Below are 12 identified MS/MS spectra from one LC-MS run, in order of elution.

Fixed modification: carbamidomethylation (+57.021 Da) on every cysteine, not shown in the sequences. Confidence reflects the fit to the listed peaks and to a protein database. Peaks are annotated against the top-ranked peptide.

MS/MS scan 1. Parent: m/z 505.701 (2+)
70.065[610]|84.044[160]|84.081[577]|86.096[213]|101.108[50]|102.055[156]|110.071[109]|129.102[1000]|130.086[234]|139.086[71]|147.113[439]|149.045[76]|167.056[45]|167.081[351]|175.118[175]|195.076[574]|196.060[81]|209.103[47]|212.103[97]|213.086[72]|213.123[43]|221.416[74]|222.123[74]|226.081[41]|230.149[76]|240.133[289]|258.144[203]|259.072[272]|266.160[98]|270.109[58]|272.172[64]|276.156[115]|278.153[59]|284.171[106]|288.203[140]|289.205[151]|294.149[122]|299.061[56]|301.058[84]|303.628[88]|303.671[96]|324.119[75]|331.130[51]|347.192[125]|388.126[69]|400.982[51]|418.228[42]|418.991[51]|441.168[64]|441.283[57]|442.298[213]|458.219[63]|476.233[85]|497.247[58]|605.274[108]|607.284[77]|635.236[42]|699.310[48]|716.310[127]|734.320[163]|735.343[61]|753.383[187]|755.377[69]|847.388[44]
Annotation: 147.113: y1, 276.156: y2, 347.192: y3, 476.233: y4, 605.274: y5, 734.320: y6, 129.102: y1-H2O, 130.086: y1-NH3, 258.144: y2-H2O, 458.219: y4-H2O, 716.310: y6-H2O, 213.086: b2-CH4SO, 259.072: b2-H2O, 102.055: a1, 84.044: E-H2O immonium, 84.081: K-NH3 immonium, 101.108: K immonium
Candidates, best first: {"EM[Oxidation]EEEAEK": 0.99}
Mods: oxidation on M2 | Bond coverage: 6 of 7 | Measured neutral mass: 1009.387 Da

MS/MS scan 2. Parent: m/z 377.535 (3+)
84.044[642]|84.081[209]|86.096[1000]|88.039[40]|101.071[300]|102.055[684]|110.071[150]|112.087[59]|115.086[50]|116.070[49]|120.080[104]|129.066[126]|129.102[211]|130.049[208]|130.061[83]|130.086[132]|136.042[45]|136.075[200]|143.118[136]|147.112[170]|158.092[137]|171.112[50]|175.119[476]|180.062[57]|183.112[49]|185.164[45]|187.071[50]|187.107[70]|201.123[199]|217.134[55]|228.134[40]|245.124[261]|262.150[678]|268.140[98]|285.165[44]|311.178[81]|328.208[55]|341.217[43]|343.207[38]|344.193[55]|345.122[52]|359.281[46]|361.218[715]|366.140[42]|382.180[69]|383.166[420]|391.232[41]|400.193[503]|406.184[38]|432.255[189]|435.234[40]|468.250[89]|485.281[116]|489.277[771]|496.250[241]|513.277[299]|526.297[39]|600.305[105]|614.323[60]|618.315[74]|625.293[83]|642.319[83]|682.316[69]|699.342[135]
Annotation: 175.119: y1, 262.150: y2, 361.218: y3, 432.255: y4, 489.277: y5, 618.315: y6, 285.165: b2, 400.193: b3, 513.277: b4, 642.319: b5, 699.342: b6, 158.092: y1-NH3, 245.124: y2-NH3, 343.207: y3-H2O, 344.193: y3-NH3, 600.305: y6-H2O, 268.140: b2-NH3, 382.180: b3-H2O, 383.166: b3-NH3, 496.250: b4-NH3, 625.293: b5-NH3, 682.316: b6-NH3, 101.071: a1, 485.281: a4, 614.323: a5, 129.066: int(GA), 143.118: int(AV-CO), 171.112: int(AV), 187.071: int(EG), 187.107: int(VS), 228.134: int(GAV), 84.044: E-H2O immonium, 86.096: L/I immonium, 88.039: D immonium, 102.055: E immonium, 112.087: R-NH3 immonium
Candidates, best first: {"QRDLEGAVSR": 0.99}
Mods: none | Bond coverage: 8 of 9 | Measured neutral mass: 1129.583 Da

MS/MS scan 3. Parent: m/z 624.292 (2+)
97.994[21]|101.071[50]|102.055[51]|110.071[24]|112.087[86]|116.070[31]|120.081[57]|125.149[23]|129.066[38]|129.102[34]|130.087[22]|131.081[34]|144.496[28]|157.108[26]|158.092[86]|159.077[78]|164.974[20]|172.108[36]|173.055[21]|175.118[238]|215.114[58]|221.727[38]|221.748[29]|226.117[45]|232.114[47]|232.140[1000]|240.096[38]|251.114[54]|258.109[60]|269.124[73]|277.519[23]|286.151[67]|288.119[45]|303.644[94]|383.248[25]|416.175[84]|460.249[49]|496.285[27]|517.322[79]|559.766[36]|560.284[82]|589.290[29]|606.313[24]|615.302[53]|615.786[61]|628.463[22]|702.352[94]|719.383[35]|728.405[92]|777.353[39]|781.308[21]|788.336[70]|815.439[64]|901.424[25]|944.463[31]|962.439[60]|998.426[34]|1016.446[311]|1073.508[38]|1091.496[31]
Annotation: 175.118: y1, 232.140: y2, 460.249: y4, 589.290: y5, 777.353: y7, 962.439: y9, 559.766: y10 2+, 286.151: b2, 788.336: b7, 901.424: b8, 1016.446: b9, 157.108: y1-H2O, 158.092: y1-NH3, 215.114: y2-NH3, 269.124: b2-NH3, 998.426: b9-H2O, 102.055: a1, 615.786: prec-NH3 2+, 173.055: int(DG), 112.087: R-NH3 immonium
Candidates, best first: {"ERANGMELDGR": 0.99}
Mods: none | Bond coverage: 8 of 10 | Measured neutral mass: 1246.569 Da

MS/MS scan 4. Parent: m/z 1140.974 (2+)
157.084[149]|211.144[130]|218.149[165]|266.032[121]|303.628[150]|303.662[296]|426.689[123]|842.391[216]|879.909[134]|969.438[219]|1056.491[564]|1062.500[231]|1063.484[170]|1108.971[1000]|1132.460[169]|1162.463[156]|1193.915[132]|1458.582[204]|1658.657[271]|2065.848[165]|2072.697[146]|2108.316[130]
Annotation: 218.149: y2, 842.391: b7, 1056.491: b9, 1458.582: b13, 1658.657: b15, 1132.460: prec-NH3 2+
Candidates, best first: {"LERENAEVDGDDDAEEM[Oxidation]EAK": 0.90}
Mods: oxidation on M17 | Bond coverage: 5 of 19 | Measured neutral mass: 2279.933 Da

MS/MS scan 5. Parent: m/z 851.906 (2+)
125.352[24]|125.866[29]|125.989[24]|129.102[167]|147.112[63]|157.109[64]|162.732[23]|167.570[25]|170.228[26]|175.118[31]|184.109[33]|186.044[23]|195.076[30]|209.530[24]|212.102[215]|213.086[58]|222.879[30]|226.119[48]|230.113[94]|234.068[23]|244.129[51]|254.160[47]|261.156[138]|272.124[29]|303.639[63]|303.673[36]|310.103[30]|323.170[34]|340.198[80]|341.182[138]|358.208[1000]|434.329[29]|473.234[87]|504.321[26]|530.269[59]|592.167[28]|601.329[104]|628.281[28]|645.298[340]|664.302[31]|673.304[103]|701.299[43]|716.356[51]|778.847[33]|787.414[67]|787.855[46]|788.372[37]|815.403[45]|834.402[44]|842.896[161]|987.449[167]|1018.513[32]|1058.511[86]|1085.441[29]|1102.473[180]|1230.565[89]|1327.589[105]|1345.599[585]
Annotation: 147.112: y1, 261.156: y2, 358.208: y3, 473.234: y4, 601.329: y5, 716.356: y6, 1058.511: y10, 254.160: b2, 530.269: b4, 645.298: b5, 815.403: b7, 987.449: b9, 1102.473: b10, 1230.565: b11, 1345.599: b12, 673.304: b12 2+, 778.847: b14 2+, 129.102: y1-H2O, 244.129: y2-NH3, 340.198: y3-H2O, 341.182: y3-NH3, 1085.441: b10-NH3, 1327.589: b12-H2O, 664.302: b12-H2O 2+, 842.896: prec-H2O 2+, 184.109: int(PN-CO), 212.102: int(PN), 213.086: int(DP)
Candidates, best first: {"RPFEDGLGDDKDPNK": 0.99}
Mods: none | Bond coverage: 10 of 14 | Measured neutral mass: 1701.797 Da

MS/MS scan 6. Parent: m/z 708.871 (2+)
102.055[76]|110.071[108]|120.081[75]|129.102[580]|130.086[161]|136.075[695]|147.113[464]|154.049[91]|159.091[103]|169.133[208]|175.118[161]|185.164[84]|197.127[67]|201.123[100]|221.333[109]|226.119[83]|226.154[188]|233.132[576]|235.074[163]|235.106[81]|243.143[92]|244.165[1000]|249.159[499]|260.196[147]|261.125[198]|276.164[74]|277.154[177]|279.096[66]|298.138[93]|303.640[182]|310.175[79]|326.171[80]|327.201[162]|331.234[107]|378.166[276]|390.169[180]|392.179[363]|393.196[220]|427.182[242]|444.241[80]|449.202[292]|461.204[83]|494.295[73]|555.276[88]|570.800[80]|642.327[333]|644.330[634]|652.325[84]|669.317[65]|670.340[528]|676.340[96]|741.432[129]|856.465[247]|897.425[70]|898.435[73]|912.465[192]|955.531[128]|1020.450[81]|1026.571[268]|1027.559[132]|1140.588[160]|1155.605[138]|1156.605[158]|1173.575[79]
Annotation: 147.113: y1, 244.165: y2, 444.241: y4, 670.340: y6, 912.465: y8, 1140.588: y10, 570.800: y10 2+, 652.325: y11 2+, 277.154: b2, 392.179: b3, 1173.575: b10, 129.102: y1-H2O, 130.086: y1-NH3, 226.154: y2-H2O, 555.276: y5-H2O, 249.159: a2, 298.138: int(PEA), 427.182: int(PEAE), 102.055: E immonium, 136.075: Y immonium
Candidates, best first: {"IYDLNKPEAEPK": 0.99}
Mods: none | Bond coverage: 8 of 11 | Measured neutral mass: 1415.727 Da

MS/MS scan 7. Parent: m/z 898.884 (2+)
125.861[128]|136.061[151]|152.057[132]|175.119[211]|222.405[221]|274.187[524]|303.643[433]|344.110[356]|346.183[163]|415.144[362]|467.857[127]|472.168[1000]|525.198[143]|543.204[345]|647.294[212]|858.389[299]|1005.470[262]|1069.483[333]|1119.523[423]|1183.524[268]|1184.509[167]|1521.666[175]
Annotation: 175.119: y1, 346.183: y3, 647.294: y6, 858.389: y9, 1069.483: y12, 1183.524: y14, 344.110: b3, 415.144: b4, 472.168: b5, 543.204: b6, 1119.523: y14-CH4SO, 525.198: b6-H2O
Candidates, best first: {"[Acetyl]-ADDAGAAGGPGGPGGPGM[Oxidation]GNR": 0.99}
Mods: acetylation on the N-terminus and oxidation on M18 | Bond coverage: 10 of 20 | Measured neutral mass: 1795.753 Da

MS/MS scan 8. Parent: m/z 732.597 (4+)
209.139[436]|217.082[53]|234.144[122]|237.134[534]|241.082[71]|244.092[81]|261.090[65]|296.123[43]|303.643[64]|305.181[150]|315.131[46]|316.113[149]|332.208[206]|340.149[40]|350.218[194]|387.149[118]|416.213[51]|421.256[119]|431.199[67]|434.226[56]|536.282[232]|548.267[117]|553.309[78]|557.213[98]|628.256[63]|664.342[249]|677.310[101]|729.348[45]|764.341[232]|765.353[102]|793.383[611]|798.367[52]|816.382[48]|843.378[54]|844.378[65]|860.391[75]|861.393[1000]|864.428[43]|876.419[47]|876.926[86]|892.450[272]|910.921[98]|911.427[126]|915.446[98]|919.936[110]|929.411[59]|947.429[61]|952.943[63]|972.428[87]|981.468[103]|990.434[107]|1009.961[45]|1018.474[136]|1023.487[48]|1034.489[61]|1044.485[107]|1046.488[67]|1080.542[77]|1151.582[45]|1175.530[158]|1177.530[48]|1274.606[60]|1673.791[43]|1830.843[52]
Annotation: 234.144: y2, 305.181: y3, 434.226: y4, 548.267: y5, 677.310: y6, 764.341: y7, 861.393: y8, 431.199: y8 2+, 990.434: y9, 952.943: y17 2+, 237.134: b2, 350.218: b3, 421.256: b4, 536.282: b5, 664.342: b6, 793.383: b7, 892.450: b8, 1023.487: b9, 876.419: b15 2+, 919.936: b16 2+, 416.213: y4-H2O, 843.378: y8-H2O, 972.428: y9-H2O, 332.208: b3-H2O, 911.427: b16-NH3 2+, 209.139: a2, 217.082: int(ES), 244.092: int(DQ), 261.090: int(ME), 315.131: int(ADQ), 628.256: int(PSENEA), 876.926: b15 2+ M+1
Candidates, best first: {"HVIADQEVMETNRVESVEPSENEASK": 0.99}
Mods: none | Bond coverage: 18 of 25 | Measured neutral mass: 2926.359 Da

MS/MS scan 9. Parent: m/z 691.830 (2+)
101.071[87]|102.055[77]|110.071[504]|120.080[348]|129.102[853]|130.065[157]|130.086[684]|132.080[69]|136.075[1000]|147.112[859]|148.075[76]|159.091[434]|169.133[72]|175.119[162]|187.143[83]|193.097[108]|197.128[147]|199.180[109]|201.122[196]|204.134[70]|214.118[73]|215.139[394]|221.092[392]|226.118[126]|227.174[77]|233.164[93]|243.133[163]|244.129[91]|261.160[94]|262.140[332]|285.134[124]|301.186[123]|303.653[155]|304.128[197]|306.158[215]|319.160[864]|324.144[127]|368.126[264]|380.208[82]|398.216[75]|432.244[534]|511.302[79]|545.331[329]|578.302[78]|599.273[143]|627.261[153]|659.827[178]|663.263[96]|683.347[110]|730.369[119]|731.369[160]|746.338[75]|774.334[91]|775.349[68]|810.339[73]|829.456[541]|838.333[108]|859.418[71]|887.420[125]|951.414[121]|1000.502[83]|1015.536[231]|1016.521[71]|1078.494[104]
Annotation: 147.112: y1, 262.140: y2, 319.160: y3, 432.244: y4, 545.331: y5, 829.456: y7, 1015.536: y8, 221.092: b2, 368.126: b3, 838.333: b6, 951.414: b7, 129.102: y1-H2O, 130.086: y1-NH3, 244.129: y2-H2O, 304.128: b3-CH4SO, 627.261: b5-CH4SO, 774.334: b6-CH4SO, 887.420: b7-CH4SO, 1000.502: b8-CH4SO, 193.097: a2, 810.339: a6, 659.827: prec-CH4SO 2+, 199.180: int(LL-CO), 227.174: int(LL), 233.164: int(FL-CO), 261.160: int(FL), 285.134: int(HF), 324.144: int(WH), 398.216: int(HFL), 511.302: int(HFLL), 110.071: H immonium, 120.080: F immonium, 136.075: Y immonium, 159.091: W immonium
Candidates, best first: {"YGM[Oxidation]WHFLLGDK": 0.99}
Mods: oxidation on M3 | Bond coverage: 8 of 10 | Measured neutral mass: 1381.645 Da

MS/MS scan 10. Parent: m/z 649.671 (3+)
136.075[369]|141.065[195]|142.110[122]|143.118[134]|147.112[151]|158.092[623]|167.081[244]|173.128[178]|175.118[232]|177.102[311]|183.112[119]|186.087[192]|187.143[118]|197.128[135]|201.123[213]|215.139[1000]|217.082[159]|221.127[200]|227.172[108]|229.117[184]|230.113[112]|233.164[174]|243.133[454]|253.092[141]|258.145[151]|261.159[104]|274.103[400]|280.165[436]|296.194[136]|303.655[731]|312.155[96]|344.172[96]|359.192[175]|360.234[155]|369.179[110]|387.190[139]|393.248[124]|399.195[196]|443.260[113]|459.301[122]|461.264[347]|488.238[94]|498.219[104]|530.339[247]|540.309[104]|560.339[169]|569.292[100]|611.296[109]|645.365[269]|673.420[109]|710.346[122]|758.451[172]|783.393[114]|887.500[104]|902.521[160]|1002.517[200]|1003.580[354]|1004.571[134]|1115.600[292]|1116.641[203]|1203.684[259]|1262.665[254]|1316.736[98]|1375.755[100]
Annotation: 147.112: y1, 360.234: y3, 459.301: y4, 530.339: y5, 645.365: y6, 758.451: y7, 887.500: y8, 1002.517: y9, 1115.600: y10, 1262.665: y11, 1375.755: y12
Candidates, best first: {"NSPCILFIDEIDAVGRK": 0.99}
Mods: only the fixed ones | Bond coverage: 11 of 16 | Measured neutral mass: 1945.991 Da

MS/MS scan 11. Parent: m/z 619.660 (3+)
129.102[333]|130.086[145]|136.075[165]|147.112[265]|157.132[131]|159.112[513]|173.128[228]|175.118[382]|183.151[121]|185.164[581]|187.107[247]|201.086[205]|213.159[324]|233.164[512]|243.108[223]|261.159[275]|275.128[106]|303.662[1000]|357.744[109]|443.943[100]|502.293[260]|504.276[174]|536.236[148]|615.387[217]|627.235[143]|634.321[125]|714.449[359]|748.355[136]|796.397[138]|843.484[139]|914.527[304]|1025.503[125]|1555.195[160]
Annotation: 147.112: y1, 502.293: y4, 615.387: y5, 714.449: y6, 843.484: y7, 914.527: y8, 187.107: b2, 129.102: y1-H2O, 130.086: y1-NH3, 159.112: a2
Candidates, best first: {"SVQNDSQAIAEVLNQLK": 0.90}
Mods: none | Bond coverage: 7 of 16 | Measured neutral mass: 1855.958 Da

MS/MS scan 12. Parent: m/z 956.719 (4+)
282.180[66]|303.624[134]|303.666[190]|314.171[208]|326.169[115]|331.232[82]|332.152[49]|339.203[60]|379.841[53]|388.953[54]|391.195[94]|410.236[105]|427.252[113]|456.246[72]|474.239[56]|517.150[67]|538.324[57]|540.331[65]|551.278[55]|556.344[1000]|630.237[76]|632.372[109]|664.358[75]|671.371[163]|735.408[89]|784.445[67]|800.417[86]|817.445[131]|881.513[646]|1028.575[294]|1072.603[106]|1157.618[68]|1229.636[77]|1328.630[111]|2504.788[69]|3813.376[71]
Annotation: 331.232: y3, 556.344: y5, 671.371: y6, 881.513: y8, 1028.575: y9, 1157.618: y10, 314.171: b3, 427.252: b4, 817.445: b7, 1072.603: b10, 800.417: b7-NH3, 326.169: int(PLD), 339.203: int(PQL), 391.195: int(LNY), 410.236: int(PQLA), 551.278: int(PLDPQ)
Candidates, best first: {"ALELLNYLAALNDDGDLTELGSM[Oxidation]M[Oxidation]AEFPLDPQLAK": 0.90}
Mods: oxidation on M23 and oxidation on M24 | Bond coverage: 10 of 34 | Measured neutral mass: 3822.847 Da

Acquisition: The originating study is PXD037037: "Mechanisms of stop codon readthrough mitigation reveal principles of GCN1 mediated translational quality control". The study covers Caenorhabditis elegans and Homo sapiens. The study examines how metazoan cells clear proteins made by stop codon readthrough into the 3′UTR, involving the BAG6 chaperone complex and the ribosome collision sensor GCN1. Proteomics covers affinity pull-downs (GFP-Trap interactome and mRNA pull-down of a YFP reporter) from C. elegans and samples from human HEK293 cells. Enzyme: trypsin. Fragmentation: HCD; instrument: Q Exactive HF.